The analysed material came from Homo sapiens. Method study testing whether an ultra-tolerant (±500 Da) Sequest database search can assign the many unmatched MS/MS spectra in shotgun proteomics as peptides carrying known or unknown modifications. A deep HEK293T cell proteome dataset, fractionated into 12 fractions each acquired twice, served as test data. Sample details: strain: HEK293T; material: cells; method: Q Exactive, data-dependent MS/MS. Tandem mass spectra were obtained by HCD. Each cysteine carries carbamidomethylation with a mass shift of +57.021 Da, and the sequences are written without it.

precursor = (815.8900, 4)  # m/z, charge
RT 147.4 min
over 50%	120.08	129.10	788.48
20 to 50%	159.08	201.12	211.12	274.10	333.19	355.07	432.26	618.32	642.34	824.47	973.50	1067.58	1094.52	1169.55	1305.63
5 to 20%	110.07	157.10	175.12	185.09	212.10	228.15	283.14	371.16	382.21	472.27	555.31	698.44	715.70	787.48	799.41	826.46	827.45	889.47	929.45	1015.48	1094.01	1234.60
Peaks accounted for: y8 (889.47), y11 (1234.60), y12 (1305.63), y21²⁺ (1094.01), b2 (185.09), b3²⁺ (157.10), b5 (555.31), b6 (642.34), b9 (973.50), y1-H2O (129.10), TGD internal (274.10), immonium H (110.07), immonium F (120.08), y21²⁺ isotope (1094.52)
ID: PSKLESPSFTGTGDTEIAHATEDLENNGSKK - 90%
Modifications: none
Monoisotopic mass: 3259.5481 Da
Error: -5.3 ppm
Backbone bonds with an ion: 9 of 30
From protein: RNA cytosine C(5)-methyltransferase NSUN2 (NSUN2, Q08J23)
Stretches of unproven order: P1-S2, L4-E5, P7-F9, G11-H19, T21-D23, L24-K31